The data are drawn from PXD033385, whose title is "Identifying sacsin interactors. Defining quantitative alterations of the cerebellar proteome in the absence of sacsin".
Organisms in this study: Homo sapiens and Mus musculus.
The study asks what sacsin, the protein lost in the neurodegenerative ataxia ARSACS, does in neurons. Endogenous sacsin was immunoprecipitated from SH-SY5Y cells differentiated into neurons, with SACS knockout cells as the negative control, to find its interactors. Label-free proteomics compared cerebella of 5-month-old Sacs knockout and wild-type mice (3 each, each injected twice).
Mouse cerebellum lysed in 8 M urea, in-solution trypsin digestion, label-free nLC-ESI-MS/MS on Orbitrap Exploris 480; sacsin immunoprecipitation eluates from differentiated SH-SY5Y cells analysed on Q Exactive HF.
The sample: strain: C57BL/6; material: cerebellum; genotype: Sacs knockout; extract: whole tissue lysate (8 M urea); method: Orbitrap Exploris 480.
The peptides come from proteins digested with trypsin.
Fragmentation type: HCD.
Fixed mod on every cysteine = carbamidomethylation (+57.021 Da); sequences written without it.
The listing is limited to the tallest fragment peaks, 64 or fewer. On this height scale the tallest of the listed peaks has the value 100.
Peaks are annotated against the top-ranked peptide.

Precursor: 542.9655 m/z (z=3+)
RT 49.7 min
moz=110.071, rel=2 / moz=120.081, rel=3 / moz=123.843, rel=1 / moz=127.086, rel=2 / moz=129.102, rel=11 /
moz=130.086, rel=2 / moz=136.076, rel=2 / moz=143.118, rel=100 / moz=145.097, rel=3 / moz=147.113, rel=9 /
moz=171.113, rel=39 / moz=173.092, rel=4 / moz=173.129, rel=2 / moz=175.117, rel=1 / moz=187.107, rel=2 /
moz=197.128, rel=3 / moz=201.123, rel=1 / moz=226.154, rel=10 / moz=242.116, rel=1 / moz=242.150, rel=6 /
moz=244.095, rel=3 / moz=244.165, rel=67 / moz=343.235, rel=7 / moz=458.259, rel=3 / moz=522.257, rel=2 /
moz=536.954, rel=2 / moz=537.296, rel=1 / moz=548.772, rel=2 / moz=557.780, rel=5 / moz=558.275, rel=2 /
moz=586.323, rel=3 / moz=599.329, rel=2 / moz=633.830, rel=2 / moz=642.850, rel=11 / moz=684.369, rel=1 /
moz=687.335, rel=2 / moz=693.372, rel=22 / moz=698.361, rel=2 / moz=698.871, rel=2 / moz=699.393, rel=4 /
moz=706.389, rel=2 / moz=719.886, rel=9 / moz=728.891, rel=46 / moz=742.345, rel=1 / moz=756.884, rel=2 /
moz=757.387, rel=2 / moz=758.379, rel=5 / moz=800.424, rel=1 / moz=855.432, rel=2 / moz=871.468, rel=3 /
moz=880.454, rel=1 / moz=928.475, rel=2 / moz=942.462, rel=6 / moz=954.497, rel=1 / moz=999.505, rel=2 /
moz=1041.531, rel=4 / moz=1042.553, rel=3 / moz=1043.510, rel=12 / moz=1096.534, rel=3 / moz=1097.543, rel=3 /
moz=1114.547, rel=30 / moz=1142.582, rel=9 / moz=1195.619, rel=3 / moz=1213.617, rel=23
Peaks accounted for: 143.118 (a2), 244.165 (y2), 728.891 (y13 2+), 171.113 (b2), 693.372 (y12 2+), 129.102 (y1-H2O), 642.850 (y11 2+), 226.154 (y2-H2O), 719.886 (y13-H2O 2+), 147.113 (y1), 343.235 (y3), 242.150 (b3), 173.092 (int AT), 699.393 (y6), 145.097 (int AT-CO), 458.259 (y4), 197.128 (int VP), 586.323 (y5), 244.095 (int QD), 928.475 (b9), 130.086 (y1-NH3), 633.830 (b12-H2O 2+), 536.954 (prec-H2O 3+), 599.329 (y10 2+), 173.129 (int SL-CO), 684.369 (y12-H2O 2+), 537.296 (prec-NH3 3+), 201.123 (int SL)
Ranked matches: {"GLATSLRNDLQDVPK": "99%"}
Theoretical neutral mass: 1625.8737 Da
Precursor error: +0.6 ppm
Matched intensity: 72%
Bond coverage: 10 of 14
Protein: Spartin (Spart, Q8R1X6)
Precursor neutral mass: 1625.875 Da